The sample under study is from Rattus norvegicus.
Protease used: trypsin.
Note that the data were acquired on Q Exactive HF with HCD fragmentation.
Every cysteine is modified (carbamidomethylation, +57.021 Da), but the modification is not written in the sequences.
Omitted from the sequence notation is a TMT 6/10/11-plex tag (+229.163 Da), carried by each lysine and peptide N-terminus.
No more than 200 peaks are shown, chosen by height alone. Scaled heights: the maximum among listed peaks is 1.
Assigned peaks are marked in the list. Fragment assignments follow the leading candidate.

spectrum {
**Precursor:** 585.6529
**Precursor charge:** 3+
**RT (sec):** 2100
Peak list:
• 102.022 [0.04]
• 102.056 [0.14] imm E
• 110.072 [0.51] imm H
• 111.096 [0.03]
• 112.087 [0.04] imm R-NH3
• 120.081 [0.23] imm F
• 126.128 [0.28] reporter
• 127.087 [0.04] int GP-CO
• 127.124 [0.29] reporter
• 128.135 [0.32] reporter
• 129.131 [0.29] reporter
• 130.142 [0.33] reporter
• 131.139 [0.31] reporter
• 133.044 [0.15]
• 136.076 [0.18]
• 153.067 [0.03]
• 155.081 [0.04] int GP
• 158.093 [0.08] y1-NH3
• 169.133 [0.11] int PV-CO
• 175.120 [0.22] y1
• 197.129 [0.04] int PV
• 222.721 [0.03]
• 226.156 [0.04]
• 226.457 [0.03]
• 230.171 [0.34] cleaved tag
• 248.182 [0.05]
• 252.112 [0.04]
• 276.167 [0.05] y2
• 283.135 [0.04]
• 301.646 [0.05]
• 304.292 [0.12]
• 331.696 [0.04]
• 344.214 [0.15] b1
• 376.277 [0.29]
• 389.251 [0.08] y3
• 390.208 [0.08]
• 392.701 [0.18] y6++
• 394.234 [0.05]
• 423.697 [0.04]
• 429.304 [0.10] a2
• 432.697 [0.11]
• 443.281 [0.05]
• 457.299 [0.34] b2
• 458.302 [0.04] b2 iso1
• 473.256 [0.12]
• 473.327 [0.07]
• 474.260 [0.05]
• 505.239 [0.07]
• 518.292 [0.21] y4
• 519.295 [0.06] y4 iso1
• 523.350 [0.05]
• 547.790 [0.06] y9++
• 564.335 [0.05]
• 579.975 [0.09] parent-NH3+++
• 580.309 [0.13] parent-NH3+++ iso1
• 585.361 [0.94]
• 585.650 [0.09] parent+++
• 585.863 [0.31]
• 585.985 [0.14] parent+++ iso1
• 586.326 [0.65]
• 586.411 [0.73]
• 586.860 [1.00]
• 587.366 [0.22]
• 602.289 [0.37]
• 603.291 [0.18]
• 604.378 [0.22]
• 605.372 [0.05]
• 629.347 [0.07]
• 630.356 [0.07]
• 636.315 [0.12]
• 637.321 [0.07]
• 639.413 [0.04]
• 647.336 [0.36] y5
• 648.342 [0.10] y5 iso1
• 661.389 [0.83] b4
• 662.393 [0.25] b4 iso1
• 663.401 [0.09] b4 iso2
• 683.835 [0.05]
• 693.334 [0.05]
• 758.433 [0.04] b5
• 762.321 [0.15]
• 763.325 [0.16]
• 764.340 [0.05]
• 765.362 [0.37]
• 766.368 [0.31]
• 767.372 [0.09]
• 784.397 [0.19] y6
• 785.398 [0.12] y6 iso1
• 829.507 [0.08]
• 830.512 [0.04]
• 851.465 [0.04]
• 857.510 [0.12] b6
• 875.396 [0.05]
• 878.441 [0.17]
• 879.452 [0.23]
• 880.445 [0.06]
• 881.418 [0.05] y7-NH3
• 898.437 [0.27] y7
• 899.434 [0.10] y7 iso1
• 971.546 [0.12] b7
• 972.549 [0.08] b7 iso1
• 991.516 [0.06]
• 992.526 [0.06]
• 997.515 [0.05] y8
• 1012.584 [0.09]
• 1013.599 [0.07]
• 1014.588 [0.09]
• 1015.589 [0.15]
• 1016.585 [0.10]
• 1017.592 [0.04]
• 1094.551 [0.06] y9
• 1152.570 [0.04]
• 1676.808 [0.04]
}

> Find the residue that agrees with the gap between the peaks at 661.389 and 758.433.
Difference 97.044, in line with proline (P) (residue mass 97.053).

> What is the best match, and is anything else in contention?
1) NLFGPVNHEELTR | confident

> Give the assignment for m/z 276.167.
m/z 276.167 is labelled y2, which refers to the last 2 residues (TR), charge 1+.

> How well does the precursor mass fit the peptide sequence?
The calculated m/z equals 585.6511; accordingly, the error equals +3.1 ppm.